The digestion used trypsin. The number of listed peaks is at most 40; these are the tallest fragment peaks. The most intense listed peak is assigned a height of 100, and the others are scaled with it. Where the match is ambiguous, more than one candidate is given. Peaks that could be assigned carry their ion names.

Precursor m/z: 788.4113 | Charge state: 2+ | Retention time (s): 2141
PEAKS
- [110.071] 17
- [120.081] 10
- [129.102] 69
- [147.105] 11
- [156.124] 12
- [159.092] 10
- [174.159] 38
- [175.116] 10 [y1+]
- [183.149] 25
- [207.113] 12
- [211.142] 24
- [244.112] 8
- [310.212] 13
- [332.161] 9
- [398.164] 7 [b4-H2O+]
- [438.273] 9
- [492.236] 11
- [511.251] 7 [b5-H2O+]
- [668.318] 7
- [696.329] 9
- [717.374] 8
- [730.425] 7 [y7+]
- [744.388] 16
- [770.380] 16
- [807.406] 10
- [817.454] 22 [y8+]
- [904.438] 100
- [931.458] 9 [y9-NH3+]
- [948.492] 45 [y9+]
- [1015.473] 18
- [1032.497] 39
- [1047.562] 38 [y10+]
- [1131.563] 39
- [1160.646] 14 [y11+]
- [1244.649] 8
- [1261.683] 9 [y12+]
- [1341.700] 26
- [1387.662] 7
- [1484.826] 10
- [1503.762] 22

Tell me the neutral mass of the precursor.
1574.808 Da, found by subtracting 1.00728 from the m/z and multiplying the difference by 2.

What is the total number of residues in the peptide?
15 residues.

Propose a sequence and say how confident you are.
ENATLVMSTGVIGQR 99%

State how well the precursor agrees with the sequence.
Theoretical m/z = 788.4116, thus error = -0.4 ppm.

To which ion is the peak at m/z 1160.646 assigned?
The ion observed at m/z 1160.646 is y11+. It represents the last 11 residues (LVMSTGVIGQR), charge 1+.